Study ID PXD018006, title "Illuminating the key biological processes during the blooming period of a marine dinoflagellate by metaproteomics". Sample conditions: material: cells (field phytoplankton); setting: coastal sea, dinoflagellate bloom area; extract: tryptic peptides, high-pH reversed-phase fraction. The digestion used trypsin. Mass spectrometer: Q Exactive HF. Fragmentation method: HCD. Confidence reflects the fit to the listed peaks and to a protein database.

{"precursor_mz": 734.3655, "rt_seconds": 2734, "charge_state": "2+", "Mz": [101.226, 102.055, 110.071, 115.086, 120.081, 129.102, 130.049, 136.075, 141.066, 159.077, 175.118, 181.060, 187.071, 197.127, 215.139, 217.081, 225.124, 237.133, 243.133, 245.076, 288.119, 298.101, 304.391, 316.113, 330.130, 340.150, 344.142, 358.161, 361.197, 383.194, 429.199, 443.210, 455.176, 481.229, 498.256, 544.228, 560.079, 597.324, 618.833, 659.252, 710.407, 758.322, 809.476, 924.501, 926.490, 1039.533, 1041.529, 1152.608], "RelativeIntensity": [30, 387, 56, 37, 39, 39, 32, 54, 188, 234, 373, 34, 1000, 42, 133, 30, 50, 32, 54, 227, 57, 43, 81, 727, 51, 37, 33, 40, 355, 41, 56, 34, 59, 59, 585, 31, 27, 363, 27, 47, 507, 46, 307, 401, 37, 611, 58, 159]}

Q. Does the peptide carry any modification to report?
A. No modifications to list.

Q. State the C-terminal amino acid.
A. It is arginine (R).

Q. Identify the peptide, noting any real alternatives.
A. ADELDDVLVHWR
Confidence in the match: almost certain
Close rivals: -

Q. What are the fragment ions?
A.
- imm E, 102.055
- imm H, 110.071
- a2, 159.077
- y1, 175.118
- b2, 187.071
- int. EL-CO, 215.139
- int. DE-CO, 217.081
- int. EL-H2O, 225.124
- int. VH, 237.133
- int. EL, 243.133
- int. DE, 245.076
- a3, 288.119
- b3-H2O, 298.101
- b3, 316.113
- int. DDV, 330.130
- int. DEL-H2O, 340.150
- int. LDD, 344.142
- int. DEL, 358.161
- y2, 361.197
- b4, 429.199
- int. LDDV, 443.210
- y3-NH3, 481.229
- y3, 498.256
- b5, 544.228
- y4, 597.324
- b6, 659.252
- y5, 710.407
- b7, 758.322
- y6, 809.476
- y7, 924.501
- y8, 1039.533
- y9, 1152.608

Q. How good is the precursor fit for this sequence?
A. Referenced to the computed m/z of 734.3650, the error is +0.7 ppm.